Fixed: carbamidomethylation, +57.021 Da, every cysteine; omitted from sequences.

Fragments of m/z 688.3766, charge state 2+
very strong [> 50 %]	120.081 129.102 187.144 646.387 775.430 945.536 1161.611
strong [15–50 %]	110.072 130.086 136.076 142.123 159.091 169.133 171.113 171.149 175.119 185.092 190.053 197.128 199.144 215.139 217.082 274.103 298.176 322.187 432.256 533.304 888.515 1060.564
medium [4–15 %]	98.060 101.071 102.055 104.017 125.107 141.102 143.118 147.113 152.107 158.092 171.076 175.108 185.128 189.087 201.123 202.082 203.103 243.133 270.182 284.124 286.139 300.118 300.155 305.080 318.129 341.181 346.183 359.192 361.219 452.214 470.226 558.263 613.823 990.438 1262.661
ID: LTTDGLELTASVR (99%)
Molecular formula: C58H102N16O22
Theoretical neutral mass: 1374.7355 Da
Bond coverage: 11 of 12
Protein's organism: Roseburia intestinalis
Neutral mass: 1374.739 Da
Interpreted peaks:
* 102.06 = immonium E
* 143.12 = int(GL-CO)
* 158.09 = y1-NH3
* 171.11 = int(GL)
* 175.11 = int(TT-CO)
* 175.12 = y1
* 185.09 = int(TT-H2O)
* 187.14 = a2
* 189.09 = int(TD-CO)
* 197.13 = b2-H2O
* 203.10 = int(TT)
* 215.14 = b2
* 217.08 = int(TD)
* 243.13 = int(LE)
* 274.10 = int(TDG)
* 286.14 = int(DGL)
* 298.18 = b3-H2O
* 300.12 = int(TTD-H2O)
* 300.16 = int(GLE)
* 318.13 = int(TTD)
* 359.19 = int(TASV)
* 361.22 = y3
* 432.26 = y4
* 470.23 = b5-H2O
* 533.30 = y5
* 646.39 = y6
* 775.43 = y7
* 888.52 = y8
* 945.54 = y9
* 1060.56 = y10
* 1161.61 = y11
* 1262.66 = y12

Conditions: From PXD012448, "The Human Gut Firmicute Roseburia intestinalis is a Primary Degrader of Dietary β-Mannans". Organism(s): Roseburia intestinalis L1-82. Recorded for this sample: strain: L1-82; genome: PRJNA30005; medium: YCFA with 0.5% acetylated galactoglucomannan; time: mid-exponential phase. Protease for the digest: trypsin. Fragmentation: HCD; instrument: Q Exactive.